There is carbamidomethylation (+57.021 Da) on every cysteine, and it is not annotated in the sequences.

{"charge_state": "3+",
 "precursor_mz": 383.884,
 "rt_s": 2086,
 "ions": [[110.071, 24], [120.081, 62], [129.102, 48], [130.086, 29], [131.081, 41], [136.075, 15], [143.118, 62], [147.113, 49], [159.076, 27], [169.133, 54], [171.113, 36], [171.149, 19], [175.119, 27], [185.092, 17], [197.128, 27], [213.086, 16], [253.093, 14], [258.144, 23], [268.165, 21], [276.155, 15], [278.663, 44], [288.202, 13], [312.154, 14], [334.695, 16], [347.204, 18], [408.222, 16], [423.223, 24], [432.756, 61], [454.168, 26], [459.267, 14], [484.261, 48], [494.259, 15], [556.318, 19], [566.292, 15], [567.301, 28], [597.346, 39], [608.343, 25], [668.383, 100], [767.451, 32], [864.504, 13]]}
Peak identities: 668.38 y6, 143.12 a2, 432.76 y8++, 169.13 int PV-CO, 484.26 y4, 597.35 y5, 171.11 b2, 767.45 y7, 175.12 y1, 197.13 int PV, 110.07 immonium H, 258.14 a3, 268.17 int PVA, 347.20 y3, 185.09 int DP-CO, 334.70 y6++, 213.09 int DP, 312.15 int DPV, 864.50 y8
Proposed peptides: {"VADPVAIHTAR": 0.99}
Chemical formula: C50H84N16O15
Cleavages seen: 8 of 10
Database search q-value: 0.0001
Source protein: Peptidase M1 leukotriene A4 hydrolase/aminopeptidase C-terminal domain-containing protein (AXG93_3102s1340, A0A176W8A8)
Location: 808-818
Protein's organism: Marchantia polymorpha
Stretches of unproven order: V1-A2, T9-A10

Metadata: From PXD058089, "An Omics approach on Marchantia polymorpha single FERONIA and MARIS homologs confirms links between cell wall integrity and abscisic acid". The sample comes from Marchantia polymorpha. Recorded for this sample: run type: fraction series; material: thallus with rhizoids; pooled conditions: Tak-1, Tak-2, Mpfer-1, Mpmri-1; extract: strong cation exchange fractionation; fraction: SCX fraction 7. The proteins underwent trypsin digestion. MS/MS on Q Exactive Plus, fragmentation by HCD.